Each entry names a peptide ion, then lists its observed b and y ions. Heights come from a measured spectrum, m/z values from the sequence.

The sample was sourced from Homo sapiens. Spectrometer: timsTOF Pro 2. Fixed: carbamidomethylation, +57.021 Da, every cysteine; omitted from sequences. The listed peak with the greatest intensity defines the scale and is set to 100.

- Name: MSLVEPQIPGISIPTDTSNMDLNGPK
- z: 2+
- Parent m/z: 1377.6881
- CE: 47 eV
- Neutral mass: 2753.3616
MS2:
774.381   85.0 <y(7)>
785.386   65.0 <b(7)>
898.470   100.0 <b(8)>
1165.629   70.0 <b(11)>
1252.661   80.0 <b(12)>
1389.631   97.5 <y(13)>
//

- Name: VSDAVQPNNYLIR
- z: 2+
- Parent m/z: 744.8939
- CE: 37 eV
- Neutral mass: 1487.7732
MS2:
302.135   13.5 <b(3)>
373.172   100.0 <b(4)>
600.299   51.0 <b(6)>
792.436   62.5 <y(6)>
889.489   91.7 <y(7)>
1017.548   40.6 <y(8)>
1116.616   47.9 <y(9)>
1187.653   44.8 <y(10)>
//

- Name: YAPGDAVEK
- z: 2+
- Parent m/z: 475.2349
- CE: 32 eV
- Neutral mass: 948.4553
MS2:
235.108   52.3 <b(2)>
276.155   87.9 <y(2)>
375.224   68.9 <y(3)>
446.261   29.5 <y(4)>
561.288   40.2 <y(5)>
618.309   100.0 <y(6)>
674.314   35.6 <b(7)>
715.362   31.8 <y(7)>
//

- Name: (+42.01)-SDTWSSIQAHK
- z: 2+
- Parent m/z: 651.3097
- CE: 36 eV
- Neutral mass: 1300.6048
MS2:
245.077   54.7 <b(2)>
284.172   84.7 <y(2)>
346.124   78.7 <b(3)>
355.209   56.0 <y(3)>
483.267   38.7 <y(4)>
532.204   26.0 <b(4)>
596.352   31.3 <y(5)>
683.383   78.0 <y(6)>
770.416   100.0 <y(7)>
956.495   50.0 <y(8)>
1018.448   20.0 <b(9)>
1057.542   56.7 <y(9)>
1155.506   24.0 <b(10)>
1172.569   66.0 <y(10)>
//

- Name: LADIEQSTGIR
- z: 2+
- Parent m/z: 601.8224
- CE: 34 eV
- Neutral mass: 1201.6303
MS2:
300.155   68.5 <b(3)>
413.239   32.7 <b(4)>
446.272   35.1 <y(4)>
533.304   97.6 <y(5)>
542.282   6.0 <b(5)>
661.363   100.0 <y(6)>
670.341   35.7 <b(6)>
790.405   73.8 <y(7)>
903.489   41.7 <y(8)>
1018.516   13.7 <y(9)>
1089.553   11.9 <y(10)>
//

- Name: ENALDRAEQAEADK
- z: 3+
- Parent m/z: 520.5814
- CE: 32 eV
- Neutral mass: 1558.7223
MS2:
262.140   52.9 <y(2)>
333.177   98.0 <y(3)>
462.219   65.7 <y(4)>
533.257   17.7 <y(5)>
566.765   77.4 <y(10)++>
614.284   52.0 <b(11)++>
623.307   76.5 <y(11)++>
658.826   57.9 <y(12)++>
661.315   52.9 <y(6)>
707.316   74.5 <b(13)++>
770.379   100.0 <b(7)>
790.358   27.4 <y(7)>
899.422   49.0 <b(8)>
1017.496   25.5 <y(9)>
1098.517   35.3 <b(10)>
//

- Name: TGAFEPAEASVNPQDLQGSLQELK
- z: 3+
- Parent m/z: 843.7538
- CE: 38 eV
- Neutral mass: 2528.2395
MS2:
230.114   60.0 <b(3)>
377.182   33.9 <b(4)>
389.239   70.5 <y(3)>
506.225   42.6 <b(5)>
517.298   60.0 <y(4)>
603.277   7.8 <b(6)>
674.314   28.7 <b(7)>
678.362   100.0 <y(12)++>
717.414   19.1 <y(6)>
735.383   50.4 <y(13)++>
774.436   65.2 <y(7)>
803.357   53.9 <b(8)>
874.394   23.5 <b(9)>
902.494   36.5 <y(8)>
1012.518   49.6 <y(19)++>
1015.578   61.7 <y(9)>
1060.495   20.0 <b(11)>
1130.605   33.9 <y(10)>
1174.537   19.1 <b(12)>
1355.717   33.0 <y(12)>
1399.649   53.0 <b(14)>
1469.759   20.9 <y(13)>
//

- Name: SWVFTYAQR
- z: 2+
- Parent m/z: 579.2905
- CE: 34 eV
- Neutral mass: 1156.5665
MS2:
274.119   66.3 <b(2)>
303.178   91.3 <y(2)>
373.187   32.5 <b(3)>
520.255   62.5 <b(4)>
537.278   65.0 <y(4)>
621.303   72.5 <b(5)>
638.326   55.0 <y(5)>
785.394   100.0 <y(6)>
884.462   95.0 <y(7)>
//

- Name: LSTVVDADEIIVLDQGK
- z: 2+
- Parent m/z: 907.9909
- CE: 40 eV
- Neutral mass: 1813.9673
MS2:
332.193   83.5 <y(3)>
401.239   56.3 <b(4)>
447.220   66.0 <y(4)>
500.308   68.0 <b(5)>
560.304   37.9 <y(5)>
615.335   64.1 <b(6)>
659.372   100.0 <y(6)>
686.372   13.6 <b(7)>
772.456   82.5 <y(7)>
885.540   42.7 <y(8)>
1200.647   47.6 <y(11)>
1255.678   30.1 <b(12)>
1414.742   22.3 <y(13)>
//

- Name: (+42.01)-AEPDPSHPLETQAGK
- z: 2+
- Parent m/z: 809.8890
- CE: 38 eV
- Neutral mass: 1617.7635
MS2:
504.278   51.5 <y(5)>
776.321   69.1 <b(7)>
843.457   100.0 <y(8)>
1067.548   13.2 <y(10)>
1164.601   95.6 <y(11)>
1344.607   39.7 <b(12)>
1415.644   42.7 <b(13)>
//

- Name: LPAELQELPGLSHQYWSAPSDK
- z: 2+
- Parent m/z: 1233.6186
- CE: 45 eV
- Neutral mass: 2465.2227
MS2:
446.225   100.0 <y(4)>
604.294   94.5 <y(6)>
652.366   67.3 <b(6)>
781.409   50.9 <b(7)>
1572.744   87.3 <y(14)>
1685.828   49.1 <y(15)>
//

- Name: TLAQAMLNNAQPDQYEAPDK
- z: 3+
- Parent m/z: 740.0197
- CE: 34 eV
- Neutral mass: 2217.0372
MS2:
215.139   100.0 <b(2)>
286.176   38.8 <b(3)>
359.193   73.5 <y(3)>
414.235   84.7 <b(4)>
430.230   57.1 <y(4)>
485.272   67.3 <b(5)>
531.741   65.3 <y(9)++>
559.272   41.8 <y(5)>
616.312   54.1 <b(6)>
722.336   71.4 <y(6)>
729.396   44.9 <b(7)>
843.439   43.9 <b(8)>
850.394   67.3 <y(7)>
957.482   29.6 <b(9)>
965.421   21.4 <y(8)>
1028.519   65.3 <b(10)>
1062.474   79.6 <y(9)>
//

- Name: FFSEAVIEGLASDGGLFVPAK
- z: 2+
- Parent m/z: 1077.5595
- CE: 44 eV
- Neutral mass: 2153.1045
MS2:
315.203   100.0 <y(3)>
414.271   9.2 <y(4)>
511.219   66.3 <b(4)>
561.340   76.5 <y(5)>
582.256   28.6 <b(5)>
674.424   57.1 <y(6)>
681.324   19.4 <b(6)>
731.445   42.8 <y(7)>
794.408   56.1 <b(7)>
903.493   40.8 <y(9)>
923.451   12.2 <b(8)>
990.525   56.1 <y(10)>
1061.563   74.5 <y(11)>
1093.556   77.5 <b(10)>
1164.594   43.9 <b(11)>
1231.668   40.8 <y(13)>
1360.711   20.4 <y(14)>
1473.795   51.0 <y(15)>
1480.695   24.5 <b(15)>
1593.780   34.7 <b(16)>
//